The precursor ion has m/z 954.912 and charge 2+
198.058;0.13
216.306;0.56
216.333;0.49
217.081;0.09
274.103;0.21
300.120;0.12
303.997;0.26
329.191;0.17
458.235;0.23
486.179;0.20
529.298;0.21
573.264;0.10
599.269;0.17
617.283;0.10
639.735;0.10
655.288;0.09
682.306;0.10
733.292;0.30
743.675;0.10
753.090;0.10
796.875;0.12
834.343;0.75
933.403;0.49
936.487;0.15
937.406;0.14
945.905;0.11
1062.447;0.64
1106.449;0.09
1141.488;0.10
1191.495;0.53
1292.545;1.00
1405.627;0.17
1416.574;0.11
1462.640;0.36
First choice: ETSEGLTEEVTC(+57.02)DEGPR (prob. 99%)
Chemical formula: C75H121N21O35S | Calculated monoisotopic mass: 1907.8055 Da | Explained intensity: 67% | Bonds covered: 11 of 16 | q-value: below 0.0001 | From protein: Ankyrin 2 (ANK2, A0AAA9T728) | Residues: 2386-2402 | Taxon: Bos taurus | Measured neutral mass: 1907.809 Da | Order taken from the database: E1-E4, G15-R17
Fragment assignments:
m/z 329.191: y3
m/z 458.235: y4
m/z 573.264: y5
m/z 733.292: y6
m/z 834.343: y7
m/z 933.403: y8
m/z 1062.447: y9
m/z 1191.495: y10
m/z 1292.545: y11
m/z 1405.627: y12
m/z 1462.640: y13
m/z 617.283: b6
m/z 300.120: b3-H2O
m/z 486.179: b5-H2O
m/z 599.269: b6-H2O
m/z 945.905: parent-H2O(2+)
m/z 217.081: int(SE)
m/z 274.103: int(SEG)

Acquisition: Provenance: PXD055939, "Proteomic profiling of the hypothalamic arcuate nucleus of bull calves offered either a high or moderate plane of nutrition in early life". Sample from Bos taurus. Sample details: material: hypothalamic arcuate nucleus. Proteins were subjected to digestion with trypsin. Spectra were recorded on Q Exactive HF using HCD fragmentation.